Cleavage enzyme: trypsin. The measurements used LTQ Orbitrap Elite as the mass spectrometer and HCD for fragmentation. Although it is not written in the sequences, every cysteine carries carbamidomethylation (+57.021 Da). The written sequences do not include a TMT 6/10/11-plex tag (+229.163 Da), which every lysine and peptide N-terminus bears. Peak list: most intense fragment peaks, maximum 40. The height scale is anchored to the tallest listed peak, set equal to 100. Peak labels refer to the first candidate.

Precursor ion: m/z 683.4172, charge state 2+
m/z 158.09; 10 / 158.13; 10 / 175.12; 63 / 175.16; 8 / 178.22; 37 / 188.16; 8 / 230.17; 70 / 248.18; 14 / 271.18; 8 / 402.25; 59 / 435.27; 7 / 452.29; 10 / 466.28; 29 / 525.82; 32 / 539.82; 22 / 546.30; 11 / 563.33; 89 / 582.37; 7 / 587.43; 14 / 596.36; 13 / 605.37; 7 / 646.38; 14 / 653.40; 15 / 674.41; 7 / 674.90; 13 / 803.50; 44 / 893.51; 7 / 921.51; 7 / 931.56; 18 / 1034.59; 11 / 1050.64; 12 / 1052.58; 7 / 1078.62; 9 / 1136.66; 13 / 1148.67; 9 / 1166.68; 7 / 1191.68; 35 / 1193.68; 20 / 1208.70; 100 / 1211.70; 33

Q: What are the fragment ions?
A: y1 +R at 175.12, y3 +FL at 435.27, y4 +Q at 563.33, b1 +K at 587.43, b3 +TD at 803.50, b4 +Q at 931.56, b4^2+ at 466.28, b5 +F at 1078.62, b5^2+ at 539.82, b6^2+ +L at 596.36, y1-NH3 at 158.09, y2-NH3 at 271.18, y4-NH3 at 546.30, a5 at 1050.64, prec-H2O^2+ at 674.41, prec-NH3^2+ at 674.90, tag ion at 230.17

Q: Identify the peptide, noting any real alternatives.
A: KTDQFLR
Conf.: very high

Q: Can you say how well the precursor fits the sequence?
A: With a calculated m/z of 683.4164, the error comes to +1.2 ppm.

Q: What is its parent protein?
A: Ubiquinone biosynthesis protein COQ9, mitochondrial (Coq9, Q8K1Z0), residues 172 to 178.

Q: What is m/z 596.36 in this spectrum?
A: You are looking at b6^2+ at m/z 596.36, which corresponds to the first 6 residues (KTDQFL), charge 2+.